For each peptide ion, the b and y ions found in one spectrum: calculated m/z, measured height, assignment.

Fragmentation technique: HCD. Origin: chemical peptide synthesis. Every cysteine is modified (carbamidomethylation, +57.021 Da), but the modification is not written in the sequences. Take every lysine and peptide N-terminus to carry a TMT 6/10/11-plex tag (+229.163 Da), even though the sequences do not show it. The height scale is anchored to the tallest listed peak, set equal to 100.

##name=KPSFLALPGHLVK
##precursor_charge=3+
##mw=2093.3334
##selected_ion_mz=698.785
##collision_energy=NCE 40
294.22   6 = b(1)^2 | 294.72   1 = y(3)^2 | 363.25   18 = y(4)^2 | 376.28   75 = y(1) | 386.26   12 = b(3)^2 |
391.76   6 = y(5)^2 | 440.28   12 = y(6)^2 | 459.79   54 = b(4)^2 | 475.34   84 = y(2) | 496.83   2 = y(7)^2 |
516.34   94 = b(5)^2 | 551.85   100 = b(6)^2 | 587.43   53 = b(1) | 588.43   67 = y(3) | 608.40   21 = b(7)^2 |
656.92   2 = b(8)^2 | 685.43   3 = b(9)^2 | 725.49   12 = y(4) | 753.96   2 = b(10)^2 | 754.46   2 = y(12)^2 |
771.51   4 = b(3) | 782.51   18 = y(5) | 810.51   2 = b(11)^2 | 879.56   51 = y(6) | 918.58   17 = b(4) |
992.65   5 = y(7) | 1031.67   26 = b(5) | 1063.68   2 = y(8) | 1102.70   36 = b(6) | 1215.79   14 = b(7) |
1369.86   3 = b(9) | 1507.92   1 = y(12)

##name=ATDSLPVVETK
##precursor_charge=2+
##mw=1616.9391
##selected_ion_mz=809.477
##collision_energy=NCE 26
301.21   18 = b(1) | 376.28   22 = y(1) | 402.26   8 = b(2) | 451.28   3 = y(6)^2 | 477.32   30 = y(2) |
517.28   73 = b(3) | 604.31   25 = b(4) | 606.37   23 = y(3) | 705.43   16 = y(4) | 717.40   77 = b(5) |
804.50   4 = y(5) | 814.45   4 = b(6) | 901.56   100 = y(6) | 913.52   13 = b(7) | 1012.59   14 = b(8) |
1014.64   9 = y(7) | 1101.67   52 = y(8) | 1141.63   16 = b(9) | 1216.70   8 = y(9) | 1242.68   6 = b(10) |
1317.75   14 = y(10)

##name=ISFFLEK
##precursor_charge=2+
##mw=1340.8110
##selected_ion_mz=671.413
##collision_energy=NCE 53
343.25   92 = b(1) | 376.28   50 = y(1) | 430.29   100 = b(2) | 505.32   18 = y(2) | 577.35   36 = b(3) |
618.40   10 = y(3) | 724.42   11 = b(4) | 765.47   4 = y(4) | 837.51   2 = b(5) | 912.54   1 = y(5) |
999.57   1 = y(6)

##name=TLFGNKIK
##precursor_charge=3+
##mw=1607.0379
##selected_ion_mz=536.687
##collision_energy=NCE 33
331.22   61 = b(1) | 376.28   75 = y(1) | 423.81   18 = y(3)^2 | 444.30   39 = b(2) | 480.83   15 = y(4)^2 |
489.36   28 = y(2) | 509.34   67 = y(5)^2 | 560.35   62 = b(6)^2 | 582.88   100 = y(6)^2 | 591.37   21 = b(3) |
616.89   45 = b(7)^2 | 639.42   80 = y(7)^2 | 762.43   4 = b(5)